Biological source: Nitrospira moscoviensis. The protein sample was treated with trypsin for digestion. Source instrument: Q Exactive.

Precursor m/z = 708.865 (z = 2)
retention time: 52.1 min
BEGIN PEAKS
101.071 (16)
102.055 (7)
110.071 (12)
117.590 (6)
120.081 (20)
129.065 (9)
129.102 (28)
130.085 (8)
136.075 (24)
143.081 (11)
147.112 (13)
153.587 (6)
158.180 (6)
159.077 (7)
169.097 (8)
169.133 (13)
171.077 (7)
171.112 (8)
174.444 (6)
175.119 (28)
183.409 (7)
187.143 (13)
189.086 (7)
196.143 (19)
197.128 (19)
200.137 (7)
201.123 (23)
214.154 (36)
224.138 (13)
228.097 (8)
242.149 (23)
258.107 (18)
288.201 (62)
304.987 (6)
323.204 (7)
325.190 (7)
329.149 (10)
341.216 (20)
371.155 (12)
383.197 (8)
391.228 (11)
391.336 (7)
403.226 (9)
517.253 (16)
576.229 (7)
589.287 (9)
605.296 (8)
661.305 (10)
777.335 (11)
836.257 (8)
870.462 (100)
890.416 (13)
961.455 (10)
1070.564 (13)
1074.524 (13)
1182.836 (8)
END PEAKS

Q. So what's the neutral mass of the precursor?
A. 1415.715 Da, which is the difference m/z − 1.00728 multiplied by 2.

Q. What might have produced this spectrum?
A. TSSASLPLAADDIR
ID confidence: 0.99

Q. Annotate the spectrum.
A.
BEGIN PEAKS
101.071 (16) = unknown
102.055 (7) = unknown
110.071 (12) = unknown
117.590 (6) = unknown
120.081 (20) = unknown
129.065 (9) = unknown
129.102 (28) = unknown
130.085 (8) = unknown
136.075 (24) = unknown
143.081 (11) = unknown
147.112 (13) = unknown
153.587 (6) = unknown
158.180 (6) = unknown
159.077 (7) = unknown
169.097 (8) = unknown
169.133 (13) = unknown
171.077 (7) = b(2)-H2O
171.112 (8) = unknown
174.444 (6) = unknown
175.119 (28) = y(1)
183.409 (7) = unknown
187.143 (13) = unknown
189.086 (7) = b(2)
196.143 (19) = unknown
197.128 (19) = unknown
200.137 (7) = unknown
201.123 (23) = unknown
214.154 (36) = unknown
224.138 (13) = unknown
228.097 (8) = unknown
242.149 (23) = unknown
258.107 (18) = b(3)-H2O
288.201 (62) = y(2)
304.987 (6) = unknown
323.204 (7) = unknown
325.190 (7) = unknown
329.149 (10) = b(4)-H2O
341.216 (20) = unknown
371.155 (12) = unknown
383.197 (8) = unknown
391.228 (11) = unknown
391.336 (7) = unknown
403.226 (9) = y(3)
517.253 (16) = unknown
576.229 (7) = unknown
589.287 (9) = y(5)
605.296 (8) = unknown
661.305 (10) = unknown
777.335 (11) = unknown
836.257 (8) = unknown
870.462 (100) = y(8)
890.416 (13) = unknown
961.455 (10) = unknown
1070.564 (13) = y(10)
1074.524 (13) = unknown
1182.836 (8) = unknown
END PEAKS

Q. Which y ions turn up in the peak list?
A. y1, y2, y3, y5, y8 and y10.

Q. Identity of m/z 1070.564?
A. At m/z 1070.564 the ion is y(10), which denotes the last 10 residues (SLPLAADDIR), charge 1+.

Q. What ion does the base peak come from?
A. The peak at m/z 870.462 is the ion y(8), which here means the last 8 residues (PLAADDIR), charge 1+.

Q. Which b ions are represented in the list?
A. b2.